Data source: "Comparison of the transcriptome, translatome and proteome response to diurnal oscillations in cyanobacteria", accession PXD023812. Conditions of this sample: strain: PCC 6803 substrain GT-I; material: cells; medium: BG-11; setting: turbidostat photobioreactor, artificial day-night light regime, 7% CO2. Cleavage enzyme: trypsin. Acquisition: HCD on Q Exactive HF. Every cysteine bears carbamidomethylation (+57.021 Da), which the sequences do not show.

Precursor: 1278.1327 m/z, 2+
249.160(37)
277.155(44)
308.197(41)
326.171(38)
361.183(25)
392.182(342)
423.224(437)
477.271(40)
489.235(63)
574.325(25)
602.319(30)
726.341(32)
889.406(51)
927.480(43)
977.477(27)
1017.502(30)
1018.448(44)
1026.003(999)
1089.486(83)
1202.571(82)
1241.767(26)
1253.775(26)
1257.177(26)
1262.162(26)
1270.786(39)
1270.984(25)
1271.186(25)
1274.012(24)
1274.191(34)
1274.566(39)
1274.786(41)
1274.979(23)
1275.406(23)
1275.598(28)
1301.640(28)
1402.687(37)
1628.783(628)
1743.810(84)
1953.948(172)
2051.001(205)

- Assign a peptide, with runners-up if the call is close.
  {"LYDLPPLDPETVIAEYTTYADR": "high"}

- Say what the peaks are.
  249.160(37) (a2)
277.155(44) (b2)
308.197(41) (internal LPP)
326.171(38) (internal DLP)
361.183(25) (y3)
392.182(342) (b3)
423.224(437) (internal DLPP)
477.271(40) (unassigned)
489.235(63) (internal YDLP)
574.325(25) (a5)
602.319(30) (b5)
726.341(32) (y6)
889.406(51) (y7)
927.480(43) (b8)
977.477(27) (y17^2)
1017.502(30) (unassigned)
1018.448(44) (y8)
1026.003(999) (y18^2)
1089.486(83) (y9)
1202.571(82) (y10)
1241.767(26) (unassigned)
1253.775(26) (unassigned)
1257.177(26) (unassigned)
1262.162(26) (unassigned)
1270.786(39) (unassigned)
1270.984(25) (unassigned)
1271.186(25) (unassigned)
1274.012(24) (unassigned)
1274.191(34) (unassigned)
1274.566(39) (unassigned)
1274.786(41) (unassigned)
1274.979(23) (unassigned)
1275.406(23) (unassigned)
1275.598(28) (unassigned)
1301.640(28) (y11)
1402.687(37) (y12)
1628.783(628) (y14)
1743.810(84) (y15)
1953.948(172) (y17)
2051.001(205) (y18)

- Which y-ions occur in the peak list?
  y3, y6, y7, y8, y9, y10, y11, y12, y14, y15, y17 and y18.

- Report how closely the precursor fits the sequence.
  The error is +1.2 ppm, given a calculated m/z of 1278.1312.